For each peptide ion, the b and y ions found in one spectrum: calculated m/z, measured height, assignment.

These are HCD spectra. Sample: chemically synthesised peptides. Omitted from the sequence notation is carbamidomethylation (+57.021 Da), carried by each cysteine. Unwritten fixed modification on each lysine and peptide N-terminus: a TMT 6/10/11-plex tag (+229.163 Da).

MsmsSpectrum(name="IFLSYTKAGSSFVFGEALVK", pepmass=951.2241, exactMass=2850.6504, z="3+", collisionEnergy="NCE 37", ions=[
    (343.254, 36, "b1"),
    (376.276, 100, "y1"),
    (475.344, 23, "y2"),
    (490.323, 20, "b2"),
    (588.428, 12, "y3"),
    (603.407, 14, "b3"),
    (656.407, 17, "b7^2+"),
    (659.465, 15, "y4"),
    (690.439, 9, "b4"),
    (691.926, 13, "b8^2+"),
    (720.437, 8, "b9^2+"),
    (763.953, 11, "b10^2+"),
    (807.469, 21, "b11^2+"),
    (845.529, 14, "y6"),
    (881.003, 20, "b12^2+"),
    (930.537, 29, "b13^2+"),
    (992.598, 19, "y7"),
    (1004.071, 11, "b14^2+"),
    (1032.582, 7, "b15^2+"),
    (1091.666, 7, "y8"),
    (1097.103, 6, "b16^2+"),
    (1125.133, 5, "y17^2+"),
    (1132.622, 10, "b17^2+"),
    (1189.164, 6, "b18^2+"),
    (1238.698, 5, "b19^2+"),
    (1469.820, 5, "y12")
])

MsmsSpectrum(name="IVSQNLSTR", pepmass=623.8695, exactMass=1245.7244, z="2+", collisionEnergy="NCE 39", ions=[
    (175.119, 83, "y1"),
    (276.167, 13, "y2"),
    (343.254, 100, "b1"),
    (363.199, 13, "y3"),
    (442.323, 60, "b2"),
    (476.283, 9, "y4"),
    (529.355, 27, "b3"),
    (590.326, 10, "y5"),
    (657.413, 44, "b4"),
    (718.384, 9, "y6"),
    (771.456, 65, "b5"),
    (805.416, 35, "y7"),
    (884.540, 15, "b6"),
    (904.485, 53, "y8"),
    (971.572, 9, "b7")
])

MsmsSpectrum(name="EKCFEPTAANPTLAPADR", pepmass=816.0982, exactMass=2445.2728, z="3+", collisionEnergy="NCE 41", ions=[
    (175.119, 80, "y1"),
    (181.095, 20, "y3^2+"),
    (229.622, 2, "y4^2+"),
    (290.146, 5, "y2"),
    (358.739, 6, "b2^2+"),
    (359.213, 17, "b1"),
    (361.183, 3, "y3"),
    (420.732, 3, "y8^2+"),
    (438.754, 24, "b3^2+"),
    (458.236, 49, "y4"),
    (529.273, 31, "y5"),
    (576.810, 100, "b5^2+"),
    (625.336, 37, "b6^2+"),
    (642.357, 25, "y6"),
    (675.860, 44, "b7^2+"),
    (711.379, 31, "b8^2+"),
    (712.362, 3, "y14^2+"),
    (716.471, 8, "b2"),
    (743.405, 20, "y7"),
    (746.897, 15, "b9^2+"),
    (803.919, 13, "b10^2+"),
    (840.457, 61, "y8"),
    (876.501, 7, "b3"),
    (954.500, 13, "y9"),
    (1023.570, 7, "b4"),
    (1025.537, 12, "y10"),
    (1096.575, 8, "y11"),
    (1136.588, 1, "b17^2+"),
    (1152.612, 17, "b5"),
    (1197.622, 4, "y12"),
    (1294.675, 14, "y13"),
    (1421.750, 2, "b8")
])

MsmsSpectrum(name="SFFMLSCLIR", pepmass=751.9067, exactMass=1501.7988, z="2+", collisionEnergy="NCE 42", ions=[
    (175.119, 95, "y1"),
    (288.203, 14, "y2"),
    (317.202, 53, "b1"),
    (401.287, 11, "y3"),
    (464.271, 35, "b2"),
    (561.318, 7, "y4"),
    (611.339, 68, "b3"),
    (648.350, 17, "y5"),
    (742.380, 100, "b4"),
    (761.434, 14, "y6"),
    (855.464, 34, "b5"),
    (892.474, 15, "y7"),
    (942.496, 26, "b6"),
    (1039.543, 16, "y8"),
    (1102.526, 13, "b7"),
    (1186.611, 11, "y9"),
    (1215.610, 3, "b8")
])

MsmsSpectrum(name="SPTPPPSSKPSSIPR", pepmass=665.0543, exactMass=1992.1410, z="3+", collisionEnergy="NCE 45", ions=[
    (175.119, 26, "y1"),
    (272.172, 31, "y2"),
    (317.202, 90, "b1"),
    (385.256, 8, "y3"),
    (414.255, 5, "b2"),
    (472.288, 10, "y4"),
    (507.319, 2, "y7^2+"),
    (515.303, 100, "b3"),
    (550.835, 2, "y8^2+"),
    (559.320, 4, "y5"),
    (594.351, 8, "y9^2+"),
    (612.355, 3, "b4"),
    (642.877, 42, "y10^2+"),
    (656.373, 42, "y6"),
    (669.395, 5, "b9^2+"),
    (691.404, 53, "y11^2+"),
    (709.408, 1, "b5"),
    (739.930, 10, "y12^2+"),
    (761.438, 2, "b11^2+"),
    (893.493, 1, "b7"),
    (980.525, 4, "b8"),
    (1100.662, 6, "y8"),
    (1187.695, 8, "y9"),
    (1284.747, 33, "y10"),
    (1381.800, 24, "y11"),
    (1478.853, 9, "y12")
])

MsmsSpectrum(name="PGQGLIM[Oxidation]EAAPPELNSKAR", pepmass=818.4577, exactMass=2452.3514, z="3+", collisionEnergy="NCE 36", ions=[
    (175.119, 6, "y1"),
    (246.156, 1, "y2"),
    (345.727, 1, "y4^2+"),
    (384.244, 3, "b2"),
    (459.290, 10, "y6^2+"),
    (512.303, 7, "b3"),
    (569.324, 13, "b4"),
    (572.338, 13, "y8^2+"),
    (620.864, 100, "y9^2+"),
    (656.383, 10, "y10^2+"),
    (682.409, 36, "b5"),
    (690.446, 2, "y4"),
    (691.901, 6, "y11^2+"),
    (756.423, 3, "y12^2+"),
    (795.493, 41, "b6"),
    (804.489, 4, "y5"),
    (829.940, 1, "y13^2+"),
    (917.573, 5, "y6"),
    (942.528, 4, "b7"),
    (1046.616, 4, "y7"),
    (1071.571, 5, "b8"),
    (1140.127, 1, "b18^2+"),
    (1142.608, 9, "b9"),
    (1143.668, 32, "y8"),
    (1213.645, 13, "b10"),
    (1240.721, 65, "y9"),
    (1311.758, 11, "y10"),
    (1382.795, 5, "y11"),
    (1511.838, 3, "y12")
])

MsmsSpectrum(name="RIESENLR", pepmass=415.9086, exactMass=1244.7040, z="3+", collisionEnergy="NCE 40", ions=[
    (175.119, 92, "y1"),
    (193.639, 26, "b1^2+"),
    (288.203, 20, "y2"),
    (309.664, 1, "y5^2+"),
    (314.703, 23, "b3^2+"),
    (358.219, 10, "b4^2+"),
    (386.271, 6, "b1"),
    (402.246, 45, "y3"),
    (422.740, 59, "b5^2+"),
    (479.761, 100, "b6^2+"),
    (499.355, 1, "b2"),
    (531.289, 27, "y4"),
    (536.303, 15, "b7^2+"),
    (618.321, 47, "y5"),
    (628.398, 1, "b3"),
    (747.363, 15, "y6"),
    (844.473, 7, "b5"),
    (860.447, 11, "y7"),
    (958.516, 9, "b6")
])

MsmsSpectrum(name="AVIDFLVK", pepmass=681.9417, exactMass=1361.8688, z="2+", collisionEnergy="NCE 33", ions=[
    (301.207, 52, "b1"),
    (376.276, 69, "y1"),
    (400.276, 66, "b2"),
    (475.344, 35, "y2"),
    (513.360, 36, "b3"),
    (588.428, 22, "y3"),
    (628.387, 100, "b4"),
    (735.497, 78, "y4"),
    (775.455, 23, "b5"),
    (850.524, 32, "y5"),
    (888.539, 27, "b6"),
    (963.608, 29, "y6"),
    (987.608, 21, "b7"),
    (1062.676, 17, "y7")
])

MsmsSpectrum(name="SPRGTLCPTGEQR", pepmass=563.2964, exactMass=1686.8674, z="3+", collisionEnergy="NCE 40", ions=[
    (175.119, 66, "y1"),
    (285.682, 18, "b3^2+"),
    (303.178, 92, "y2"),
    (314.192, 3, "b4^2+"),
    (317.202, 25, "b1"),
    (344.175, 10, "y6^2+"),
    (364.716, 7, "b5^2+"),
    (421.258, 13, "b6^2+"),
    (424.190, 3, "y7^2+"),
    (432.220, 2, "y3"),
    (489.242, 20, "y4"),
    (501.274, 50, "b7^2+"),
    (549.800, 4, "b8^2+"),
    (590.289, 24, "y5"),
    (600.324, 19, "b9^2+"),
    (628.835, 29, "b10^2+"),
    (686.344, 13, "y12^2+"),
    (687.342, 100, "y6"),
    (693.356, 51, "b11^2+"),
    (757.385, 18, "b12^2+"),
    (841.509, 4, "b6"),
    (847.373, 31, "y7"),
    (960.457, 10, "y8"),
    (1001.540, 4, "b7"),
    (1061.504, 7, "y9"),
    (1118.526, 15, "y10"),
    (1256.662, 3, "b10")
])